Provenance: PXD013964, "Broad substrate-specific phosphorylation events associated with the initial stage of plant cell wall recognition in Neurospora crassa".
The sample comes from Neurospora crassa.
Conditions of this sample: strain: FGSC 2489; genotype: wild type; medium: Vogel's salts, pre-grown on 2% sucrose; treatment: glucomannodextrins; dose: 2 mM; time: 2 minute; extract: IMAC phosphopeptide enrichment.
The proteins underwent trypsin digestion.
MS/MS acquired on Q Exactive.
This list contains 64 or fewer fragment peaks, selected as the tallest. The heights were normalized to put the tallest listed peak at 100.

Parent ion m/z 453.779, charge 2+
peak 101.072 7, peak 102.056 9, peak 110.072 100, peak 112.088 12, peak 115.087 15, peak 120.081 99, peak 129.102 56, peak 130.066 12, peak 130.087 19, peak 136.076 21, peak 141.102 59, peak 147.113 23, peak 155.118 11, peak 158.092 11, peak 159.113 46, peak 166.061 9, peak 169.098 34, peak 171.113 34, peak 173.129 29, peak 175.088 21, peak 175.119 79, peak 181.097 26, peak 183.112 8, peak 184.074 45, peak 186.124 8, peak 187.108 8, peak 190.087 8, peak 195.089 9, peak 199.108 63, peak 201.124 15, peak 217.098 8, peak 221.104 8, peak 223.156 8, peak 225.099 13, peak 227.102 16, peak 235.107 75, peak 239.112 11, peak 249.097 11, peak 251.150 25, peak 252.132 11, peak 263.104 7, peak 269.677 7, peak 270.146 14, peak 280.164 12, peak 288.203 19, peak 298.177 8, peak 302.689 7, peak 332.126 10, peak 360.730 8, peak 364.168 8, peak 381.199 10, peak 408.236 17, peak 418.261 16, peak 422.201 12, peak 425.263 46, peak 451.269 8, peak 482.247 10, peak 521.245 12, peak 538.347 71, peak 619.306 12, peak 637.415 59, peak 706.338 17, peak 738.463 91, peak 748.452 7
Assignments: immonium H = 110.07, y6 = 738.46, y1 = 175.12, y4 = 538.35, int PT = 199.11, y5 = 637.42, a2 = 141.10, y3 = 425.26, b2 = 169.10, int PT-28 = 171.11, int TV-28 = 173.13, int PT-18 = 181.10, int LH = 251.15, y2 = 288.20, y3-17 = 408.24, y7^2 = 418.26, int TV = 201.12, b3 = 270.15, int PTV-18 = 280.16, immonium R-17 = 112.09, b3-18 = 252.13, y1-17 = 158.09, int PTV = 298.18, int TV-18 = 183.11, int TVLH = 451.27, int LH-28 = 223.16, y6-18^2 = 360.73, y4^2 = 269.68
Candidate sequences:
  APTVLHLR (near certain)
Mods: none
Molecular formula: C41H71N13O10
Monoisotopic mass: 905.5447 Da
Share of listed intensity explained: 57%
Protein's organism: Neurospora crassa